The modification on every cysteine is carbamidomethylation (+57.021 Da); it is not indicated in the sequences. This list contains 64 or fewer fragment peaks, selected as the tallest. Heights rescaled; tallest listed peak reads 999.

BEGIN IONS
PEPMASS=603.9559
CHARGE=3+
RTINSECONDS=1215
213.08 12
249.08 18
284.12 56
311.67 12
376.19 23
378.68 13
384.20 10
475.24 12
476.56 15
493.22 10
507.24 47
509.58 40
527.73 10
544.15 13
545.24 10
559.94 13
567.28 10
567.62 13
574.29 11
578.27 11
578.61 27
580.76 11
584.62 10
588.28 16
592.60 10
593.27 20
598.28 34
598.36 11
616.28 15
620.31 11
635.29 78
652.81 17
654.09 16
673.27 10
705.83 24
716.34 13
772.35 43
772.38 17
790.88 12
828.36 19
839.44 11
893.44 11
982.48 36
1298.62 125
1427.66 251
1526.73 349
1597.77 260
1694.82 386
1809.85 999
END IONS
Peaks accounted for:
376.19	y4+
507.24	y5+
635.29	y6+
772.35	y7+
982.48	y9+
1298.62	y11+
1427.66	y12+
1526.73	y13+
509.58	y13+++
1597.77	y14+
1694.82	y15+
213.08	b2+
284.12	b3+
828.36	b7+
588.28	b10++
705.83	y12-NH3++
790.88	y14-NH3++
598.28	parent-NH3+++
1809.85	parent+
Putative IDs: {"DPAVECRPIHQMSGGR": "99%"}
PTMs: only the fixed ones; Molecular formula: C73H120N26O24S2; Theoretical neutral mass: 1808.8410 Da; Mass error: +2.7 ppm; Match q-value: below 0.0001; Source protein: Acyl-CoA dehydrogenase (CCNA_02563, A0A0H3C9E8); Taxon: Caulobacter vibrioides; Measured neutral mass: 1808.846 Da; Order not shown by the fragments: C6-R7, P8-I9, S13-R16

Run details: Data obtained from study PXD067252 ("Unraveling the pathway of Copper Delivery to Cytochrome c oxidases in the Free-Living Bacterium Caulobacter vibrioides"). Source species: Caulobacter vibrioides NA1000. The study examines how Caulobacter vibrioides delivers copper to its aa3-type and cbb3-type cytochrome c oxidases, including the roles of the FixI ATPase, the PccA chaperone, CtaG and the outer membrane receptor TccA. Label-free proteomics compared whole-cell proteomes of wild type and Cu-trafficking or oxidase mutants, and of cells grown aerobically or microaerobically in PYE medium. Sample details: strain: NA1000; material: whole cells. The protein sample was treated with trypsin for digestion. Acquisition was done on timsTOF Pro.